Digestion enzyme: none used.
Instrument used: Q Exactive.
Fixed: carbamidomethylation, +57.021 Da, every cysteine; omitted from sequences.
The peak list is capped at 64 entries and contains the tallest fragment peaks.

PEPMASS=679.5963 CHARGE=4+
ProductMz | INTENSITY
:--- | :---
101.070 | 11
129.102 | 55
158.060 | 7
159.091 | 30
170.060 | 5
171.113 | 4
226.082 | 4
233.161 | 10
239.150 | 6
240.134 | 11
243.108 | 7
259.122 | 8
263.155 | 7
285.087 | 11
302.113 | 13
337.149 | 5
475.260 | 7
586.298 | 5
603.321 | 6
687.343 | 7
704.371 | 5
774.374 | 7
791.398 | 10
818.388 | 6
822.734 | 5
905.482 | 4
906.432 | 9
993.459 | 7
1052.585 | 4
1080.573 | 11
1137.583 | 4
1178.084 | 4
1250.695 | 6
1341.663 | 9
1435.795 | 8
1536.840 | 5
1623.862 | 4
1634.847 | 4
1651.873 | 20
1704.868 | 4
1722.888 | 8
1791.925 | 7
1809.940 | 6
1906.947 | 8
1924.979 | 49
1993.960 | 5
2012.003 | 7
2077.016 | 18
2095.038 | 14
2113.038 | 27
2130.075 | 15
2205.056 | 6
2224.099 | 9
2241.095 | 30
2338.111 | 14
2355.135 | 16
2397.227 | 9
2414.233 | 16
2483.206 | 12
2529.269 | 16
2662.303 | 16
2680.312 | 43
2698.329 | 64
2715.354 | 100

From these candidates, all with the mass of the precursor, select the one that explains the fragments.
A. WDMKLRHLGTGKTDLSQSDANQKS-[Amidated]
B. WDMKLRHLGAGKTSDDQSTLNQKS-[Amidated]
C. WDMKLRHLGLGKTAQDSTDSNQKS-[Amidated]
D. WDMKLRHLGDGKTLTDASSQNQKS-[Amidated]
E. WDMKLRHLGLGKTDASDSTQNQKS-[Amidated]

E. Matches (b and y ions) = 12 for A, 13 for B, 15 for C, 15 for D and 27 for E.

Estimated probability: 99%
Peak assignments:
233.161	y2 +KS-[Amidated]
475.260	y4 +NQ
603.321	y5 +Q
704.371	y6 +T
791.398	y7 +S
906.432	y8 +D
993.459	y9 +S
818.388	y16²⁺
2414.233	y22
2529.269	y23 +D
302.113	b2 +WD
1080.573	b8
1137.583	b9 +G
1250.695	b10 +L
1435.795	b12 +GK
1536.840	b13 +T
1651.873	b14 +D
1722.888	b15 +A
1809.940	b16 +S
905.482	b16²⁺
1924.979	b17 +D
2012.003	b18 +S
2113.038	b19 +T
2241.095	b20 +Q
2355.135	b21 +N
1178.084	b21²⁺
2483.206	b22 +Q
586.298	y5-NH3
687.343	y6-NH3
774.374	y7-NH3
2397.227	y22-NH3
1634.847	b14-NH3
1704.868	b15-H2O
1791.925	b16-H2O
1906.947	b17-H2O
1993.960	b18-H2O
2095.038	b19-H2O
2224.099	b20-NH3
2338.111	b21-NH3
1052.585	a8
2715.354	prec
171.113	LG internal
243.108	QN internal
101.070	Q immonium
159.091	W immonium